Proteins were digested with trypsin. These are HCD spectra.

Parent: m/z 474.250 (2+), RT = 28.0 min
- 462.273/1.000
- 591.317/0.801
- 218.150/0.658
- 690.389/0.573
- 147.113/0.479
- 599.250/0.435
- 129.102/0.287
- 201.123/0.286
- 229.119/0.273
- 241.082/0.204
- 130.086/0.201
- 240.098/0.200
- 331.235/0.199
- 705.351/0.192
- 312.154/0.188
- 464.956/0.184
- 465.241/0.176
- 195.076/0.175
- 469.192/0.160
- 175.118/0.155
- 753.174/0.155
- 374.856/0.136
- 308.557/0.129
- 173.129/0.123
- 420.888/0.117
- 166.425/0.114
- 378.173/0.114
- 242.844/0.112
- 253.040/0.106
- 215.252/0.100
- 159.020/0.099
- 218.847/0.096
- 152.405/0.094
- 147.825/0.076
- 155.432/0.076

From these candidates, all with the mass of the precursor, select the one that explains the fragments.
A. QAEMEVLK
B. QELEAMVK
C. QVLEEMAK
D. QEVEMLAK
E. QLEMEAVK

Option D, QEVEMLAK. The matched b and y ions number 1 for A, 2 for B, 2 for C, 6 for D and 1 for E.

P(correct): 0.90
Fragment assignments: 147.113 [y1], 218.150 [y2], 331.235 [y3], 462.273 [y4], 591.317 [y5], 690.389 [y6], 129.102 [y1-H2O], 130.086 [y1-NH3], 201.123 [y2-NH3], 240.098 [b2-H2O], 241.082 [b2-NH3], 469.192 [b4-NH3], 599.250 [b5-H2O], 465.241 [p-H2O++], 229.119 [internal EV]